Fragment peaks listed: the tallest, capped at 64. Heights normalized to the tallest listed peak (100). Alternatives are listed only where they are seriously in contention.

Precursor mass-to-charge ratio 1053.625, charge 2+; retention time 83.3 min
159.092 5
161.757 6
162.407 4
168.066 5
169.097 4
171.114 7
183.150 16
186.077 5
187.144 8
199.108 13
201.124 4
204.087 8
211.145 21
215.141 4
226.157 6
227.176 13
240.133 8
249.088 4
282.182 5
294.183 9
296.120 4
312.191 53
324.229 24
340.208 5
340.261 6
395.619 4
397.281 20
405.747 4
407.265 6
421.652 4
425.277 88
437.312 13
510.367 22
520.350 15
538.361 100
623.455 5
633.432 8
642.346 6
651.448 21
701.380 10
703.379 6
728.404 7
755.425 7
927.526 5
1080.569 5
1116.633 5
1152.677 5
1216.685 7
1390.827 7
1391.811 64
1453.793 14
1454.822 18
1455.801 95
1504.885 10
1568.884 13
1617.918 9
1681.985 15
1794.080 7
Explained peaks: y3 (340.21), y6 (701.38), y11 (1216.69), y14 (1455.80), y14^2 (728.40), y15 (1568.88), y16 (1681.99), b2 (199.11), b3 (312.19), b4 (425.28), b5 (538.36), b6 (651.45), y11-CH4SO (1152.68), y14-CH4SO (1391.81), y15-CH4SO (1504.89), b3-H2O (294.18), b4-H2O (407.27), b5-H2O (520.35), b6-H2O (633.43), a2 (171.11), a4 (397.28), a5 (510.37), a6 (623.46), internal-PA (169.10), internal-PI-CO (183.15), internal-IT-CO (187.14), internal-SL (201.12), internal-PI (211.15), internal-IT (215.14), internal-II (227.18), internal-PAA (240.13), internal-IPA (282.18), internal-PII (324.23), internal-III (340.26), internal-PIII (437.31)
Best match: TPIIIIPAATTSLITM[+15.9949]LNAK[+8.0142]
Certainty: fairly confident, 90%
Mods: oxidation on M16 and a heavy SILAC label on K20
Elemental formula: C89[13C]6H168N20[15N]2O28S
Bonds covered: 8 of 19
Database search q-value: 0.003
Taxon: Homo sapiens
Observed mass: 2105.235 Da

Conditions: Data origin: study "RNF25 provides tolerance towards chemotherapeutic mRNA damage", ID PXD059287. The material is from Homo sapiens. The sample: strain: HAP1; material: cells; dose: 5 µM; time: 4 hours; extract: diGly (ubiquitin remnant) peptide enrichment. Proteolysis: trypsin. Precursors were fragmented using HCD; instrument: Q Exactive Plus.